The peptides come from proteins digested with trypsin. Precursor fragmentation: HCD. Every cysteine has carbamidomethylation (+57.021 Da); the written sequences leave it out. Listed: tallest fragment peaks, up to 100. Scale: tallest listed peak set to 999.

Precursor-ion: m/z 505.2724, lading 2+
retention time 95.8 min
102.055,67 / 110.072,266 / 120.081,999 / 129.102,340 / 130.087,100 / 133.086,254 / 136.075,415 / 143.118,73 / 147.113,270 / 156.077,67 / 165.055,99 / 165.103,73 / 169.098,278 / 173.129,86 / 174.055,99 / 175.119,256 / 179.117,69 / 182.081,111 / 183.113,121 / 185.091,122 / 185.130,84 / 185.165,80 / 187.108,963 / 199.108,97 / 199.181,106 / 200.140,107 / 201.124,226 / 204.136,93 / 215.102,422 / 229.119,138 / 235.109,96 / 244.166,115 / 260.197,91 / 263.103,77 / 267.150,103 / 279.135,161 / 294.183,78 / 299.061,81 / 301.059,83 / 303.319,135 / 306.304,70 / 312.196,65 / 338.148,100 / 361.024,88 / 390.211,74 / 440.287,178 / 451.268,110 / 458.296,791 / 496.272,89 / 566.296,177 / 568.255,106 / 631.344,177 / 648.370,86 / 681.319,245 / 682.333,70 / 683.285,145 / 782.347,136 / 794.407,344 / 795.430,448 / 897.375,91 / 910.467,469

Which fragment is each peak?
147.113 y(1) +K, 260.197 y(2) +L, 458.296 y(4) +PT, 648.370 y(5) +W(kyn), 795.430 y(6) +F, 910.467 y(7) +D, 215.102 b(2) +VD, 129.102 y(1)-H2O, 130.087 y(1)-NH3, 440.287 y(4)-H2O, 631.344 y(5)-NH3, 187.108 a(2), 496.272 precursor-H2O^2, 199.108 int. PT, 235.109 int. DF-CO, 263.103 int. DF, 338.148 int. FW(kyn), 120.081 imm(F)

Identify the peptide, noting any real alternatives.
VDFW(kyn)PTLK
Est. probability: 0.90
Competing matches: none found

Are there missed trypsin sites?
The peptide contains none.

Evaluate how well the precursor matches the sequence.
Error +2.2 ppm vs. calculated m/z 505.2713.

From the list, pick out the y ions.
y1, y2, y4, y5, y6 and y7.

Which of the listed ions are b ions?
b2.